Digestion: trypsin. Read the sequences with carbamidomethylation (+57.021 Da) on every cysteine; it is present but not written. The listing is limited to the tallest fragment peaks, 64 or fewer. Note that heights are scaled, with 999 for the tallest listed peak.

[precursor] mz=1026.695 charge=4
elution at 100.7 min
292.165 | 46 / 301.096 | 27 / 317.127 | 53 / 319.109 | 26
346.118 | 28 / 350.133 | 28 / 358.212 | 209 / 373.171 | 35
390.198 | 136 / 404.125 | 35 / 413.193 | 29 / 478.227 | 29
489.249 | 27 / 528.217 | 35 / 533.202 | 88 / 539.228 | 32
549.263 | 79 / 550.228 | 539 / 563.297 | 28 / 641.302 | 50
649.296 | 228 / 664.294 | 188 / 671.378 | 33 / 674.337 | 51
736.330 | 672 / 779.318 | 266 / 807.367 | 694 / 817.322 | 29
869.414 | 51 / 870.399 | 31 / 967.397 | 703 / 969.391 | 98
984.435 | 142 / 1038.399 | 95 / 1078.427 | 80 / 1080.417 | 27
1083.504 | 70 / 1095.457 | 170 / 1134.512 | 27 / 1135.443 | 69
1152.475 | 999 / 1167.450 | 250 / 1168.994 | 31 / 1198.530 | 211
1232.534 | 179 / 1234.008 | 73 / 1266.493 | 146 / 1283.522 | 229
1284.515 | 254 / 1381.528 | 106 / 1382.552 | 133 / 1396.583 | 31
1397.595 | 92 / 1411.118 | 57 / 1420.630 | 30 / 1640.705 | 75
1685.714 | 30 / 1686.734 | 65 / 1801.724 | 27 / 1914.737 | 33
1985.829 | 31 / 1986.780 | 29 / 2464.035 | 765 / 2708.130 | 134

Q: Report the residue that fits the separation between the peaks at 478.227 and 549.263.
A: gap=71.036; residue=alanine (A); residue mass=71.037

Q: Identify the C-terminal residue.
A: Lysine, symbol K.

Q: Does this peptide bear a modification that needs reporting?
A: Yes, this peptide carries deamidation on N7.

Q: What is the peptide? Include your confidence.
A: DAYKADN[Deamidated]GSDEVDVDDLLDHFQPFLMGQCASVCNEK
ID confidence: firm, 98%
Close rivals: -

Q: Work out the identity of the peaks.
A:
390.198: y_3 +NEK
550.228: y_4 +C
649.296: y_5 +V
736.330: y_6 +S
807.367: y_7 +A
967.397: y_8 +C
1095.457: y_9 +Q
1152.475: y_10 +G
1283.522: y_11 +M
1396.583: y_12 +L
1640.705: y_14 +PF
350.133: b_3 +DAY
478.227: b_4 +K
549.263: b_5 +A
664.294: b_6 +D
779.318: b_7 +N[Deamidated]
1038.399: b_10 +GSD
1167.450: b_11 +E
1266.493: b_12 +V
1381.528: b_13 +D
2464.035: b_22
1232.534: b_22 2+
2708.130: b_24 +PF
1411.118: b_25 2+ +L
373.171: y_3-NH3
533.202: y_4-NH3
1078.427: y_9-NH3
539.228: y_9-H2O 2+
1135.443: y_10-NH3
1985.829: y_35-H2O 2+
292.165: internal-YK
317.127: internal-MGQ
346.118: internal-GQC
358.212: internal-PFL
404.125: internal-CNE
413.193: internal-HFQ
489.249: internal-PFLM
528.217: internal-DHFQ
1284.515: y_11 13C